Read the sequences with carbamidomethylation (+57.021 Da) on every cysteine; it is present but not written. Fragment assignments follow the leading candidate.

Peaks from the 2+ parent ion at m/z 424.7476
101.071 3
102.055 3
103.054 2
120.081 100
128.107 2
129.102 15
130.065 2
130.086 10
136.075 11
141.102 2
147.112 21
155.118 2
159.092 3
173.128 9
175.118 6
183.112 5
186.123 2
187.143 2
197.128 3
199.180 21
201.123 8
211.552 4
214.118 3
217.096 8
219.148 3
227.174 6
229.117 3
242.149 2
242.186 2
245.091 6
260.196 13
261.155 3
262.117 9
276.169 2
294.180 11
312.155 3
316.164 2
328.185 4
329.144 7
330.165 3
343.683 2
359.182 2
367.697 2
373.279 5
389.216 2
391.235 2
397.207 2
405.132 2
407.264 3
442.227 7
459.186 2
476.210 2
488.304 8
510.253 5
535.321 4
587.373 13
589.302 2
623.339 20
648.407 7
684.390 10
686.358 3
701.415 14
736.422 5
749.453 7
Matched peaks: y1 +K at 147.112, y2 +I at 260.196, y3 +I at 373.279, y4 +D at 488.304, y5 +V at 587.373, y6 +N at 701.415, b2 +FN at 262.117, b4 +VD at 476.210, b5 +I at 589.302, y1-H2O at 129.102, y1-NH3 at 130.086, y2-H2O at 242.186, y6-NH3 at 684.390, b2-NH3 at 245.091, b4-NH3 at 459.186, internal NV-CO at 186.123, internal II-CO at 199.180, internal DI-CO at 201.123, internal NV at 214.118, internal II at 227.174, internal DI at 229.117, internal VDI at 328.185, internal NVD at 329.144, internal NVDI at 442.227, imm(F) at 120.081
Putative peptide: FNVDIIK
P(correct): 99%
Modified residues: none; Error: +0.3 ppm; Cleavages seen: 6 of 6; Measured neutral mass: 847.481 Da

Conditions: The sample is from Actinia fragacea. The sample: material: nematocysts; extract: SDT buffer protein extract, trypsin digest. The protease used was trypsin. MS used: Q Exactive HF.